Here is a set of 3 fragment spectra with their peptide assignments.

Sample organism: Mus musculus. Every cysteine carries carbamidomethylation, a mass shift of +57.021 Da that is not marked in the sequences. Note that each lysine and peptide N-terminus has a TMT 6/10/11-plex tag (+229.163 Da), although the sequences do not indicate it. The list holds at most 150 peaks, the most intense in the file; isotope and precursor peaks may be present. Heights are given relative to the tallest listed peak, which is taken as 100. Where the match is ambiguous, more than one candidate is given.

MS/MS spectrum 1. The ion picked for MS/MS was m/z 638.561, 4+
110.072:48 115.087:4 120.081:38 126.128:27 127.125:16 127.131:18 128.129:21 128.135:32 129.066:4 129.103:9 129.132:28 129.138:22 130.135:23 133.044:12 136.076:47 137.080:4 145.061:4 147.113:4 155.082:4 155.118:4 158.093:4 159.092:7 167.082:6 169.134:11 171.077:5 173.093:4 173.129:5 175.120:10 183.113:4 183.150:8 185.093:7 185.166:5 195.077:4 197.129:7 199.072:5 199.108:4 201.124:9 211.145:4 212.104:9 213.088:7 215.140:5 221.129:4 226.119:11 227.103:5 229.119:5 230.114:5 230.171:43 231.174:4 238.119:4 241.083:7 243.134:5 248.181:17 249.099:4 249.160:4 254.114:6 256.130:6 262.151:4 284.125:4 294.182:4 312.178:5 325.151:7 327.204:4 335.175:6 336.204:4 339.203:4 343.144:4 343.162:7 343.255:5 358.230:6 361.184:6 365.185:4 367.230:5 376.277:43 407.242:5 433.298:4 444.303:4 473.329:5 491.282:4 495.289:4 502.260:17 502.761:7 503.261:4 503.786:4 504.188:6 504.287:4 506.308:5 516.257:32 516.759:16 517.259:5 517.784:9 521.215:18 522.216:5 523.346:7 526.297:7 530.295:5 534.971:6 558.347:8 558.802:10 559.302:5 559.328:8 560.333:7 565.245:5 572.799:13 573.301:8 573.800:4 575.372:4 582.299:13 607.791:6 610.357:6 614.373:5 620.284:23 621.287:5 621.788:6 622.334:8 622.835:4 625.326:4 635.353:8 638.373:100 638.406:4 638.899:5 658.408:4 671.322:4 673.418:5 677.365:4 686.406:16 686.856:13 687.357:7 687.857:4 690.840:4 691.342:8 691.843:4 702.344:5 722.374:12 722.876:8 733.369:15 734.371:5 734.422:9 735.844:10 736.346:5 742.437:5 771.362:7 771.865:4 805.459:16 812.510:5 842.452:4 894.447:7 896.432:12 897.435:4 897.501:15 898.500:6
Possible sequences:
1. QHLCGS(ph)HLVEALYLVCGER as its M+1 isotope | very high
Theoretical neutral mass: 2549.2123 Da
Assignments: 110.072 (immonium H) | 126.128 (tag reporter) | 127.125 (tag reporter) | 127.131 (tag reporter) | 128.129 (tag reporter) | 128.135 (tag reporter) | 129.132 (tag reporter) | 129.138 (tag reporter) | 130.135 (tag reporter) | 133.044 (immonium C(cam)) | 136.076 (immonium Y) | 137.080 (immonium Y M+1) | 158.093 (y1-NH3) | 175.120 (y1) | 230.171 (whole tag) | 231.174 (whole tag M+1) | 358.230 (b1) | 361.184 (y3) | 495.289 (b2) | 504.188 (y4-NH3) | 516.257 (b7-H3PO4^2) | 516.759 (b7-H3PO4^2 M+1) | 517.259 (b7-H3PO4^2 M+2) | 521.215 (y4) | 522.216 (y4 M+1) | 565.245 (b7^2) | 572.799 (b8-H3PO4^2) | 573.301 (b8-H3PO4^2 M+1) | 573.800 (b8-H3PO4^2 M+2) | 620.284 (y5) | 621.287 (y5 M+1) | 621.788 (b8^2) | 622.334 (b9-H3PO4^2) | 622.835 (b9-H3PO4^2 M+1) | 671.322 (b9^2) | 686.856 (b10-H3PO4^2) | 687.357 (b10-H3PO4^2 M+1) | 687.857 (b10-H3PO4^2 M+2) | 722.374 (b11-H3PO4^2) | 722.876 (b11-H3PO4^2 M+1) | 733.369 (y6) | 734.371 (y6 M+1) | 735.844 (b10^2) | 736.346 (b10^2 M+1) | 771.362 (b11^2) | 771.865 (b11^2 M+1) | 894.447 (b6-H3PO4) | 896.432 (y7) | 897.435 (y7 M+1)

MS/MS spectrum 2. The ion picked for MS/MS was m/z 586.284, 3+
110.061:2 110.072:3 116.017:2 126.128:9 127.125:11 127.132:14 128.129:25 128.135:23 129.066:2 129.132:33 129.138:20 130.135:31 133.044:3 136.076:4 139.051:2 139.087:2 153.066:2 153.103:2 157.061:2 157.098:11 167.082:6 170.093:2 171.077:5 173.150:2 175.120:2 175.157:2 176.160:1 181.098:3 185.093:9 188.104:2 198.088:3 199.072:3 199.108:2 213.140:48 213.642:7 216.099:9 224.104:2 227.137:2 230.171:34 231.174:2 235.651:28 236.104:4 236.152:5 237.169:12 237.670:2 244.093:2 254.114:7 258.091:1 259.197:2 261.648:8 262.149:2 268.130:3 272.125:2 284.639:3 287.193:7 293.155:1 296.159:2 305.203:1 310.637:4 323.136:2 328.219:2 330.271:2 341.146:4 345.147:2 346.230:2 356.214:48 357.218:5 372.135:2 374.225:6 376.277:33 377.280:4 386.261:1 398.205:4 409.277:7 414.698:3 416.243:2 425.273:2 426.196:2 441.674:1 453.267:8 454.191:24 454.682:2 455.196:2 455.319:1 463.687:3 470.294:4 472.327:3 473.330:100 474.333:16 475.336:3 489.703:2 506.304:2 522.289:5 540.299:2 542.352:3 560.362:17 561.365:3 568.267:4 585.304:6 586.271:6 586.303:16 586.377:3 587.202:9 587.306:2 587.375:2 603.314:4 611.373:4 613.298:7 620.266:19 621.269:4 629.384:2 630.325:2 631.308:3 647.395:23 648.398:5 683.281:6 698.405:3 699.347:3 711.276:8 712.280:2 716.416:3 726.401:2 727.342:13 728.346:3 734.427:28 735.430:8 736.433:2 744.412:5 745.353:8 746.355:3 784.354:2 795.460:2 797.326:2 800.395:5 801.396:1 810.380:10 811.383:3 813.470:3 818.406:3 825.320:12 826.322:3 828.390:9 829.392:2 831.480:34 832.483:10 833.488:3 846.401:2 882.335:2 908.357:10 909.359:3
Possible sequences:
1. GS(ph)PCNTPSSSPK | very high
Theoretical neutral mass: 1755.8268 Da
Assignments: 126.128 (tag reporter) | 127.125 (tag reporter) | 127.132 (tag reporter) | 128.129 (tag reporter) | 128.135 (tag reporter) | 129.132 (tag reporter) | 129.138 (tag reporter) | 130.135 (tag reporter) | 133.044 (immonium C(cam)) | 157.098 (int. PS-CO) | 167.082 (int. PS-H2O) | 181.098 (int. TP-H2O) | 185.093 (int. PS) | 188.104 (int. NT-CO) | 198.088 (int. NT-H2O) | 199.108 (int. TP) | 216.099 (int. NT) | 230.171 (whole tag) | 231.174 (whole tag M+1) | 237.169 (y2^2) | 237.670 (y2^2 M+1) | 254.114 (int. PSS-H2O) | 258.091 (int. PC) | 259.197 (a1) | 272.125 (int. PSS) | 287.193 (b1) | 356.214 (b2-H3PO4) | 357.218 (b2-H3PO4 M+1) | 372.135 (int. PCN) | 376.277 (y1) | 377.280 (y1 M+1) | 416.243 (y6^2) | 426.196 (a2) | 453.267 (b3-H3PO4) | 454.191 (b2) | 455.196 (b2 M+1) | 455.319 (y2-H2O) | 473.330 (y2) | 474.333 (y2 M+1) | 475.336 (y2 M+2) | 542.352 (y3-H2O) | 560.362 (y3) | 561.365 (y3 M+1) | 613.298 (b4-H3PO4) | 629.384 (y4-H2O) | 647.395 (y4) | 648.398 (y4 M+1) | 683.281 (a4) | 711.276 (b4) | 712.280 (b4 M+1) | 716.416 (y5-H2O) | 727.342 (b5-H3PO4) | 728.346 (b5-H3PO4 M+1) | 734.427 (y5) | 735.430 (y5 M+1) | 736.433 (y5 M+2) | 797.326 (a5) | 813.470 (y6-H2O) | 825.320 (b5) | 826.322 (b5 M+1) | 828.390 (b6-H3PO4) | 829.392 (b6-H3PO4 M+1) | 831.480 (y6) | 832.483 (y6 M+1) | 833.488 (y6 M+2) | 908.357 (b6-H2O) | 909.359 (b6-H2O M+1)

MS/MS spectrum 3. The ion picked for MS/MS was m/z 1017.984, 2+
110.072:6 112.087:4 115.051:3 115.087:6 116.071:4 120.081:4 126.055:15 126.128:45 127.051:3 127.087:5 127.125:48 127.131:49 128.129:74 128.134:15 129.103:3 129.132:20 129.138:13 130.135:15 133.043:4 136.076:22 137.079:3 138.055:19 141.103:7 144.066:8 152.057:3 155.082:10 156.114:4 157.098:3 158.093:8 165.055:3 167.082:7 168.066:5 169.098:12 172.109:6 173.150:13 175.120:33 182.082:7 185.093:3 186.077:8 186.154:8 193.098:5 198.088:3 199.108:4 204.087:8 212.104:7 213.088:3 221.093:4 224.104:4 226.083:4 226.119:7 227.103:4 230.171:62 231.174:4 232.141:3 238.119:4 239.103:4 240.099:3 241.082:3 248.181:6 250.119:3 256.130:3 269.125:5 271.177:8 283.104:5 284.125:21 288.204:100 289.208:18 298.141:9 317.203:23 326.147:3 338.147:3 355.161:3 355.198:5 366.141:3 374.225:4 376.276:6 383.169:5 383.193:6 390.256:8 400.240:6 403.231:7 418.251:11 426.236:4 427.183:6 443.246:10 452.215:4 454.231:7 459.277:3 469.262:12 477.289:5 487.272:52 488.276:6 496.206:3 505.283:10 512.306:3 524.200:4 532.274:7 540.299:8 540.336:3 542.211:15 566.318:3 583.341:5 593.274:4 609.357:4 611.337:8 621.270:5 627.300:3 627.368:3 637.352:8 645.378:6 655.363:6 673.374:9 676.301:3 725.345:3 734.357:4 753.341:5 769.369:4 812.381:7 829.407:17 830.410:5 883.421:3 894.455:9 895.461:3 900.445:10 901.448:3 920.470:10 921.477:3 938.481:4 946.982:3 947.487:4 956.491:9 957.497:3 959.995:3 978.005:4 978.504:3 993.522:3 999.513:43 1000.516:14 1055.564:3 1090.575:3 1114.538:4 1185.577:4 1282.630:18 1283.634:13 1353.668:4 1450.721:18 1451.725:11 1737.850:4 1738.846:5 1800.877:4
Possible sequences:
1. STS(ph)PAPADVAPAQ(deam)EDLR | very high
Theoretical neutral mass: 2033.9510 Da
Assignments: 112.087 (immonium R-NH3) | 126.128 (tag reporter) | 127.125 (tag reporter) | 127.131 (tag reporter) | 128.129 (tag reporter) | 128.134 (tag reporter) | 129.132 (tag reporter) | 129.138 (tag reporter) | 130.135 (tag reporter) | 141.103 (int. PA-CO) | 158.093 (y1-NH3) | 169.098 (int. PA) | 175.120 (y1) | 230.171 (whole tag) | 231.174 (whole tag M+1) | 271.177 (y2-NH3) | 284.125 (int. PAD) | 288.204 (y2) | 289.208 (y2 M+1) | 298.141 (int. PAQ(deam)) | 317.203 (b1) | 355.161 (int. APAD) | 383.193 (int. PADV) | 390.256 (a2) | 400.240 (b2-H2O) | 403.231 (y3) | 418.251 (b2) | 427.183 (int. PAQ(deam)E) | 452.215 (int. PAPAD) | 454.231 (int. PADVA) | 487.272 (b3-H3PO4) | 488.276 (b3-H3PO4 M+1) | 532.274 (y4) | 542.211 (int. PAQ(deam)ED) | 655.363 (b5-H3PO4) | 725.345 (a5) | 753.341 (b5) | 812.381 (y7-NH3) | 829.407 (y7) | 830.410 (y7 M+1) | 883.421 (y8-NH3) | 900.445 (y8) | 901.448 (y8 M+1) | 938.481 (b8-H3PO4) | 999.513 (y9) | 1000.516 (y9 M+1) | 1114.538 (y10) | 1185.577 (y11) | 1282.630 (y12) | 1283.634 (y12 M+1) | 1353.668 (y13) | 1450.721 (y14) | 1451.725 (y14 M+1)